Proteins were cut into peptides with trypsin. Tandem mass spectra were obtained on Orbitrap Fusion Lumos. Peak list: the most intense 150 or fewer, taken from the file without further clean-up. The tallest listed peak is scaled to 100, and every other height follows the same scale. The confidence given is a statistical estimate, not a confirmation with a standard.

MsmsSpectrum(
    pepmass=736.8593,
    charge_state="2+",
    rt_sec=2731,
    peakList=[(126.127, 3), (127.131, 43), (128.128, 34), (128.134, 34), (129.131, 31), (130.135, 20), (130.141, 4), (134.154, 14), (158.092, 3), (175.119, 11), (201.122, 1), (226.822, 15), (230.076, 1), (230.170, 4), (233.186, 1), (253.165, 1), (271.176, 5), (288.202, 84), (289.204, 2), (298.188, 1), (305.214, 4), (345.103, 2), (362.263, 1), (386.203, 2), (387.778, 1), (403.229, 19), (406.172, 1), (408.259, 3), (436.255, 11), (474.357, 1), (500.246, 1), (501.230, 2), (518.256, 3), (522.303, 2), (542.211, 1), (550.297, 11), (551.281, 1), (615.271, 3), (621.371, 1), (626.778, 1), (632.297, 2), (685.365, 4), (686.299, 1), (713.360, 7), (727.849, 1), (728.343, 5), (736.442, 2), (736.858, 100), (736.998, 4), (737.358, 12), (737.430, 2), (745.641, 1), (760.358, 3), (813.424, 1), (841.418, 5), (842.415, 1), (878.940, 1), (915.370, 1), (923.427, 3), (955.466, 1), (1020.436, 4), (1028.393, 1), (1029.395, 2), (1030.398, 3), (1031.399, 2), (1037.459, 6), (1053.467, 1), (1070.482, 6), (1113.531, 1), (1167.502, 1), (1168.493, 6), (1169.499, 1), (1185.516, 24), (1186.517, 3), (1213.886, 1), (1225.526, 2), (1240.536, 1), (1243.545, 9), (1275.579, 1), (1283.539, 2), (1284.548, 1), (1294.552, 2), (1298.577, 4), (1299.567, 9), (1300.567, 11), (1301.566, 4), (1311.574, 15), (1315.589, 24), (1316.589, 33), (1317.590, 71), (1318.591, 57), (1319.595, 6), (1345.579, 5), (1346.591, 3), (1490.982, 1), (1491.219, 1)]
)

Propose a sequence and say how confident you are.
(tmtpro)-MNYQNDDLR
Confidence: 99%

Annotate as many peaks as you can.
precursor^2 (736.86) | y2 (288.20) | tag reporter (127.13) | tag reporter (128.13) | tag reporter (128.13) | tag reporter (129.13) | b7 (1185.52) | tag reporter (130.14) | y3 (403.23) | tag reporter (134.15) | precursor^2 M+1 (737.36) | y1 (175.12) | b1 (436.26) | b2 (550.30) | b3 (713.36) | b6 (1070.48) | b7-NH3 (1168.49) | y8 (1037.46) | precursor-NH3^2 (728.34) | b4 (841.42) | y2-NH3 (271.18) | tag reporter (130.14) | a3 (685.37) | y8-NH3 (1020.44) | tag ion (305.21) | y7 (923.43) | y5-NH3 (615.27) | y1-NH3 (158.09) | a1 (408.26) | b7 M+1 (1186.52) | tag reporter (126.13) | y6 (760.36) | y4 (518.26) | y5 (632.30) | y3-NH3 (386.20) | internal NDD (345.10) | y4-NH3 (501.23) | a2 (522.30) | y2 M+1 (289.20) | a4 (813.42) | internal NYQ (406.17) | b5 (955.47) | y4-H2O (500.25) | precursor-H2O^2 (727.85) | b4 M+1 (842.42) | internal ND (230.08) | b6-NH3 (1053.47) | b7-NH3 M+1 (1169.50) | b7-H2O (1167.50)

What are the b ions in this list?
b1, b2, b3, b4, b5, b6 and b7.

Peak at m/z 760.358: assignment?
m/z 760.358 corresponds to y6, i.e. the last 6 residues (QNDDLR), charge 1+.

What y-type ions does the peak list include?
y1, y2, y3, y4, y5, y6, y7 and y8.

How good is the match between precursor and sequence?
By calculation the m/z is 736.8598, which means an error of -0.7 ppm.